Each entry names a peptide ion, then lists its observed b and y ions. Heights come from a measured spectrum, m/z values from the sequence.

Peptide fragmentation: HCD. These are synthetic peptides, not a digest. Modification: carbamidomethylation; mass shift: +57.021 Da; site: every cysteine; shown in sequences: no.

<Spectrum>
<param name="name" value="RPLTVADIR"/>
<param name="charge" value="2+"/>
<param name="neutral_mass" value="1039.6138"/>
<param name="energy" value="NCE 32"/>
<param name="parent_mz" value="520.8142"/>
<peak_mz>175.119 254.161 288.203 319.703 367.245 377.216 403.230 433.758 442.764 468.293 474.267 567.361 573.336 638.398 674.383 753.425 787.467 866.509 884.520</peak_mz>
<i>7 1 100 1 1 1 1 1 1 1 1 1 1 1 1 62 1 1 5</i>
<label>"y(1)" "b(2)" "y(2)" "b(6)++" "b(3)" "b(7)++" "y(3)" "b(8)++" "y(8)++" "b(4)" "y(4)" "b(5)" "y(5)" "b(6)" "y(6)" "b(7)" "y(7)" "b(8)" "y(8)"</label>
</Spectrum>

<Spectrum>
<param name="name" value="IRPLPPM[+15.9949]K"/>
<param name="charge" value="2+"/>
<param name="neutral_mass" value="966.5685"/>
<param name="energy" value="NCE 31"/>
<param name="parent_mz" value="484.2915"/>
<peak_mz>147.113 240.668 270.192 289.195 294.148 337.721 391.201 411.239 427.749 480.329 488.254 577.382 674.435 698.391 821.470</peak_mz>
<i>29 3 28 93 5 16 14 4 5 100 46 14 2 14 13</i>
<label>"y(1)" "b(4)++" "b(2)" "b(5)++" "y(2)" "b(6)++" "y(3)" "b(7)++" "y(7)++" "b(4)" "y(4)" "b(5)" "b(6)" "y(6)" "b(7)"</label>
</Spectrum>

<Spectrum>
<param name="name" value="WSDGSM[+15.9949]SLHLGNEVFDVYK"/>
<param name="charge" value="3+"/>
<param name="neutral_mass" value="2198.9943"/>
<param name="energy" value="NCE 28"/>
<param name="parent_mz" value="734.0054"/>
<peak_mz>147.113 274.119 310.176 389.146 409.245 509.208 524.271 660.833 671.340 715.804 717.375 760.891 770.408 834.409 877.925 896.386 899.451 906.435 963.949 1007.465 1013.494 1027.452 1070.515 1183.599 1320.658</peak_mz>
<i>12 16 23 1 11 4 7 19 14 2 5 16 9 17 10 3 4 41 86 100 7 5 28 15 12</i>
<label>"y(1)" "b(2)" "y(2)" "b(3)" "y(3)" "b(9)++" "y(4)" "y(11)++" "y(5)" "b(13)++" "y(12)++" "y(13)++" "y(6)" "y(14)++" "y(15)++" "b(16)++" "y(7)" "y(16)++" "y(17)++" "y(18)++" "y(8)" "b(18)++" "y(9)" "y(10)" "y(11)"</label>
</Spectrum>

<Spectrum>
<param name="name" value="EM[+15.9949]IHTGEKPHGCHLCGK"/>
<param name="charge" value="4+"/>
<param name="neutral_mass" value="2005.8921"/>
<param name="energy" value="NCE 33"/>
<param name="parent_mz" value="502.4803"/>
<peak_mz>147.113 204.134 277.085 307.658 355.829 364.165 398.527 416.184 460.548 477.249 484.713 494.231 533.240 539.917 577.612 597.287 614.308 620.936 626.624 661.808 690.319 740.843 831.360</peak_mz>
<i>20 24 10 9 53 45 13 24 15 44 56 79 80 100 23 18 16 17 14 22 23 32 21</i>
<label>"y(1)" "y(2)" "b(2)" "y(5)++" "y(9)+++" "y(3)" "y(10)+++" "y(7)++" "y(12)+++" "y(4)" "y(8)++" "y(13)+++" "y(9)++" "y(14)+++" "y(15)+++" "y(10)++" "y(5)" "b(16)+++" "y(16)+++" "y(11)++" "y(12)++" "y(13)++" "y(7)"</label>
</Spectrum>

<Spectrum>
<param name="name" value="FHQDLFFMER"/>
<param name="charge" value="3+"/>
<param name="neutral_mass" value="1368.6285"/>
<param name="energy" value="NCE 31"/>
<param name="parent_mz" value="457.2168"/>
<peak_mz>175.119 218.105 264.614 285.135 291.639 304.162 321.156 365.173 413.193 435.202 528.220 582.270 641.304 729.339 788.373 935.441</peak_mz>
<i>22 2 4 26 7 19 1 1 8 71 45 100 38 20 13 1</i>
<label>"y(1)" "y(3)++" "b(4)++" "b(2)" "y(4)++" "y(2)" "b(5)++" "y(5)++" "b(3)" "y(3)" "b(4)" "y(4)" "b(5)" "y(5)" "b(6)" "b(7)"</label>
</Spectrum>

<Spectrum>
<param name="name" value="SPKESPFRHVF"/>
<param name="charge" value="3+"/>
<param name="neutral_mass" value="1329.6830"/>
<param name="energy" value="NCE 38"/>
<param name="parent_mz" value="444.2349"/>
<peak_mz>157.097 166.086 185.092 221.618 265.155 313.187 313.661 401.722 402.214 442.230 445.238 465.246 509.759 529.262 533.775 558.315 573.806 583.309 622.333 626.314 705.383 773.383 802.436 889.468 929.484 1018.510 1066.543 1146.605</peak_mz>
<i>99 100 40 1 20 13 3 18 19 31 11 37 5 21 34 16 14 4 2 6 13 3 30 28 10 19 3 2</i>
<label>"b(3)++" "y(1)" "b(2)" "b(4)++" "y(2)" "b(3)" "b(6)++" "y(6)++" "y(3)" "b(4)" "y(7)++" "b(8)++" "y(8)++" "b(5)" "b(9)++" "y(4)" "y(9)++" "b(10)++" "y(10)++" "b(6)" "y(5)" "b(7)" "y(6)" "y(7)" "b(8)" "y(8)" "b(9)" "y(9)"</label>
</Spectrum>